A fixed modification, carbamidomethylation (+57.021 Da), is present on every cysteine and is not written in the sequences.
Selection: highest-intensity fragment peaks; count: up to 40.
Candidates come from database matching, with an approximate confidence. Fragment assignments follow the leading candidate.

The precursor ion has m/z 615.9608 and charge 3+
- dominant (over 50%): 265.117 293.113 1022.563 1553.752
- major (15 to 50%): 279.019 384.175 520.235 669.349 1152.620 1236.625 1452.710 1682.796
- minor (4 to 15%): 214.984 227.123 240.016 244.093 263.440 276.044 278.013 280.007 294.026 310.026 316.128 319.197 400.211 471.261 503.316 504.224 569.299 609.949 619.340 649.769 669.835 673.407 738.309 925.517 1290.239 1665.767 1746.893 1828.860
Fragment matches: y3 at 319.20; y5 at 503.32; y9 at 925.52; y10 at 1022.56; y12(2+) at 669.35; y13 at 1452.71; y14 at 1553.75; y15 at 1682.80; b2 at 293.11; y15-NH3 at 1665.77; a2 at 265.12; prec-H2O(3+) at 609.95; int(WE) at 316.13
Interpretation: YETDWEPHDVAALATK (99%)
Monoisotopic mass: 1844.8581 Da
Precursor mass error: +1.3 ppm
Bond coverage: 8 of 15
Species: Saccharomyces cerevisiae
Observed mass: 1844.861 Da
Stretches of unproven order: W5-E6, H8-A11, A12-L13, A14-K16

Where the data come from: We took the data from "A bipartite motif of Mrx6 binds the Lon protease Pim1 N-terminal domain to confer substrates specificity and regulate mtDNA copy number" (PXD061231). Biological source: Saccharomyces cerevisiae. The study asks how the Pet20-domain protein Mrx6, with Pet20 and Mam33, regulates mitochondrial DNA copy number in budding yeast through the Lon protease Pim1. Mitochondrial proteomes and immunoprecipitates from wild-type and mutant strains were analysed by LC-MS/MS to find proteins stabilised when the Mrx6-Pim1 interaction is lost. Recorded for this sample: material: mitochondria. The enzyme used for digestion was trypsin. The instrument used was impact II. Multiply charged fragments may be listed at their singly charged m/z, since the data were charge-deconvoluted.